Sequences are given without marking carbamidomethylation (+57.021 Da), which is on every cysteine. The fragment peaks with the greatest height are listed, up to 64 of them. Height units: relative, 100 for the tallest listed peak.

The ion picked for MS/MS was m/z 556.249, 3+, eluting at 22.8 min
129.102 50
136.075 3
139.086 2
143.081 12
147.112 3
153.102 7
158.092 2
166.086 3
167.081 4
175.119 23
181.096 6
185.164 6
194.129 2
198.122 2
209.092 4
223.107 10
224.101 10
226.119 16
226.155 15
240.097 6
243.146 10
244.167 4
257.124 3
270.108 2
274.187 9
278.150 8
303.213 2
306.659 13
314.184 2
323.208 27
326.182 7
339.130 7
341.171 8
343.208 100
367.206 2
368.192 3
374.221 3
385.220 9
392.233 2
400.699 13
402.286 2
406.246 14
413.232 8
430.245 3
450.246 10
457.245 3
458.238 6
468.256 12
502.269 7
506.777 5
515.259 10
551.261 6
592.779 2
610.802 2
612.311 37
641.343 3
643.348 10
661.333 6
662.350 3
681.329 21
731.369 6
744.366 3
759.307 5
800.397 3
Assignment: AANKT[Phospho]PPKS[Phospho]PGDPAR (prob. 0.99)
Modified residues: phosphorylation on T5 and phosphorylation on S9 | Elemental formula: C64H109N21O27P2 | Calculated monoisotopic mass: 1665.7277 Da | Bonds covered: 9 of 14 | Source protein: Tubulin polymerization-promoting protein (Tppp, Q7TQD2) | Residues the ladder does not order: P6-S9, P13-A14
Assignments:
129.102 50 ?
136.075 3 ?
139.086 2 ?
143.081 12 b2
147.112 3 ?
153.102 7 ?
158.092 2 y1-NH3
166.086 3 ?
167.081 4 ?
175.119 23 y1
181.096 6 ?
185.164 6 ?
194.129 2 ?
198.122 2 ?
209.092 4 ?
223.107 10 ?
224.101 10 ?
226.119 16 ?
226.155 15 int. PK
240.097 6 b3-NH3
243.146 10 int. NK
244.167 4 ?
257.124 3 b3
270.108 2 int. PGD
274.187 9 ?
278.150 8 ?
303.213 2 ?
306.659 13 y6^2
314.184 2 int. ANK
323.208 27 int. PPK
326.182 7 y3-NH3
339.130 7 ?
341.171 8 y7-H3PO4^2
343.208 100 y3
367.206 2 b4-H2O
368.192 3 b4-NH3
374.221 3 ?
385.220 9 b4
392.233 2 ?
400.699 13 ?
402.286 2 ?
406.246 14 ?
413.232 8 ?
430.245 3 ?
450.246 10 ?
457.245 3 ?
458.238 6 y4
468.256 12 b5-H3PO4
502.269 7 y10-H3PO4^2
506.777 5 ?
515.259 10 y5
551.261 6 y10^2
592.779 2 y11-H3PO4^2
610.802 2 ?
612.311 37 y6
641.343 3 ?
643.348 10 ?
661.333 6 ?
662.350 3 ?
681.329 21 y7-H3PO4
731.369 6 ?
744.366 3 ?
759.307 5 ?
800.397 3 ?

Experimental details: The sample material stems from Mus musculus. The digesting enzyme was trypsin. MS used: Q Exactive.